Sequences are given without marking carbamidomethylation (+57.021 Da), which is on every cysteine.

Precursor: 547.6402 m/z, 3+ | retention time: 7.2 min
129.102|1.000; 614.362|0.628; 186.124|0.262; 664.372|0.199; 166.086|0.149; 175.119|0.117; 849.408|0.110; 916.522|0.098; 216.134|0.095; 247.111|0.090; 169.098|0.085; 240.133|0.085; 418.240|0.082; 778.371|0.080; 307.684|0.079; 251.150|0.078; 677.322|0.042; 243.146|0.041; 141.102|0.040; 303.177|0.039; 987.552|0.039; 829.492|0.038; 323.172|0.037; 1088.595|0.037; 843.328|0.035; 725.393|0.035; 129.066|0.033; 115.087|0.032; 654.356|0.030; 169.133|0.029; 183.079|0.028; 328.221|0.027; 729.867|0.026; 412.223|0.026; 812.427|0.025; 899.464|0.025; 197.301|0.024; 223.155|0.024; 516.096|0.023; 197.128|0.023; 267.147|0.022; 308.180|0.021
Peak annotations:
175.119: y1 +R
418.240: y4 +AAT
614.362: y6 +PV
307.684: y6^2
829.492: y8 +SK
916.522: y9 +S
987.552: y10 +A
1088.595: y11 +T
664.372: y14^2 +PAA
129.066: b2 +AG
654.356: b8
725.393: b9 +A
812.427: b10 +S
899.464: b11 +S
240.133: int. PAA
243.146: int. GGK
Proposed peptide: AGGKPAATASSKPVAATR
Posterior probability: 0.99
Formula: C69H121N23O23
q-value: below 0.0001
From protein: Uncharacterized protein (MXAN_1419, Q1DCE7)
Location: 140-157
Organism: Myxococcus xanthus
Order taken from the database: A1-G2, G3-K4, P5-A7, P13-V14, A15-T17

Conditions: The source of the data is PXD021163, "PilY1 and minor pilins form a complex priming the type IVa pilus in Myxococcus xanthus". Species: Myxococcus xanthus DK 1622. Experimental condition: strain: DK1622 derivative. The digestion used trypsin. Note that the instrument was Q Exactive.